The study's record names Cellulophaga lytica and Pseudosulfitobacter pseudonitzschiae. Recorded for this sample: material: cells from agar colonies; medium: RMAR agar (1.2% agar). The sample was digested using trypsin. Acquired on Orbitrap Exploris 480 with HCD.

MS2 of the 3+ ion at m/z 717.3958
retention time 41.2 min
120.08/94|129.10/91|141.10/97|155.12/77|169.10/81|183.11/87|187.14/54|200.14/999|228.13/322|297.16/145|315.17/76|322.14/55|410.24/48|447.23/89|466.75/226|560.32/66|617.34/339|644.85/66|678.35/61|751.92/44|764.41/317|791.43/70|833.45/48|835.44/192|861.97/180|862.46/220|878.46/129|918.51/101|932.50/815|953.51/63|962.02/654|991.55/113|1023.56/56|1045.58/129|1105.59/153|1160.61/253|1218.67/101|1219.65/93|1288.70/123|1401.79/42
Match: NISLGYTLKDLPAFGLNSAR
Estimated confidence: firm
Theoretical neutral mass: 2149.1532 Da; Error: +5.8 ppm; Organism: Cellulophaga lytica; Precursor neutral mass: 2149.166 Da; Order not shown by the fragments: N1-I2, N17-R20
Peak annotations:
120.08,imm(F)
141.10,internal PA-CO
169.10,internal PA
200.14,a2
228.13,b2
297.16,b3-H2O
315.17,b3
322.14,internal GYT
410.24,b4-H2O
447.23,y4
466.75,y9^2
560.32,y5
617.34,y6
644.85,y12^2
751.92,y14^2
764.41,y7
833.45,y15^2
835.44,y8
861.97,y16^2
862.46,b8
918.51,y17^2
932.50,y9
953.51,y18-NH3^2
962.02,y18^2
1045.58,y10
1105.59,b10
1160.61,y11
1218.67,b11
1288.70,y12
1401.79,y13